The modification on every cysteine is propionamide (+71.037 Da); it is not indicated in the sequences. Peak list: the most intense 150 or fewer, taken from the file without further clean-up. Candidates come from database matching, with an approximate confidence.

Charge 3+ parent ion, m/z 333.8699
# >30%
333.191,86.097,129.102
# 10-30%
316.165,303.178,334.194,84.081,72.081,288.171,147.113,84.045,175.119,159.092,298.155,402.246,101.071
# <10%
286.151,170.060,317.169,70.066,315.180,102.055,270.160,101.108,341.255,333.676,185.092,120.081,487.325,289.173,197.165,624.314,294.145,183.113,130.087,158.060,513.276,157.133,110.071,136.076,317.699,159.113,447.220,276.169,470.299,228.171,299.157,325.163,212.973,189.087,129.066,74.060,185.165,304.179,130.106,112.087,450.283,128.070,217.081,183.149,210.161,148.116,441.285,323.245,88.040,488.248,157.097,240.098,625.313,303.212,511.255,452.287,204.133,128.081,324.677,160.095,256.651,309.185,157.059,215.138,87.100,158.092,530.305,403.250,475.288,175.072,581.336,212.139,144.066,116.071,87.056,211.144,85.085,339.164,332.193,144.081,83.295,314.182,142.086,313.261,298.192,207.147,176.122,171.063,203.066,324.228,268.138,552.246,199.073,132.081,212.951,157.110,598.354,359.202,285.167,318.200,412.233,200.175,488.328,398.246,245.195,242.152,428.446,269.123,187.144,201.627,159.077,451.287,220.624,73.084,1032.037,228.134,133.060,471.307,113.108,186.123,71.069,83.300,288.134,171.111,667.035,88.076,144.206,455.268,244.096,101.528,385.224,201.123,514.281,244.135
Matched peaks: 72.081 = imm. V, 73.084 = imm. V 13C, 84.045 = imm. E-H2O, 84.081 = imm. K-NH3, 85.085 = imm. K-NH3 13C, 86.097 = imm. L/I, 87.100 = imm. L/I 13C, 101.071 = imm. Q, 101.108 = a1, 102.055 = imm. E, 112.087 = imm. R-NH3, 157.110 = y1-H2O, 158.092 = y1-NH3, 175.119 = y1, 176.122 = y1 13C, 200.175 = a2, 201.627 = y3++, 210.161 = b2-H2O, 211.144 = b2-NH3, 228.171 = b2, 285.167 = y2-H2O, 286.151 = y2-NH3, 303.178 = y2, 304.179 = y2 13C, 313.261 = a3, 323.245 = b3-H2O, 324.228 = b3-NH3, 341.255 = b3, 385.224 = y3-NH3, 402.246 = y3, 403.250 = y3 13C, 452.287 = b4-H2O, 470.299 = b4, 471.307 = b4 13C, 513.276 = y4-NH3, 514.281 = y4-NH3 13C, 530.305 = y4, 598.354 = b5
Sequence: KVIEQVQR
How sure: 99%
Alternatives: -
Modifications: none; Molecular formula: C43H78N14O13; Error: +0.6 ppm; Explained intensity: 34%; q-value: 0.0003; Protein match: Fibrinogen alpha chain (FGA, P02672); Organism: Bos taurus; Precursor neutral mass: 998.588 Da; Stretches of unproven order: K1-V2

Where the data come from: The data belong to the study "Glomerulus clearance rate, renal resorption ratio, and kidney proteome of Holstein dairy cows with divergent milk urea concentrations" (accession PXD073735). Source organism: Bos taurus. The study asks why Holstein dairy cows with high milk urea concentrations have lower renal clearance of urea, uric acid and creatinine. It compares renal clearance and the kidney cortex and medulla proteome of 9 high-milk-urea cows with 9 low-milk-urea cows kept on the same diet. Recorded for this sample: strain: German Holstein; material: kidney cortex and medulla; medium: total mixed ration, 15% crude protein. Proteins were digested with trypsin. The mass spectrometer used for acquisition was Q Exactive HF.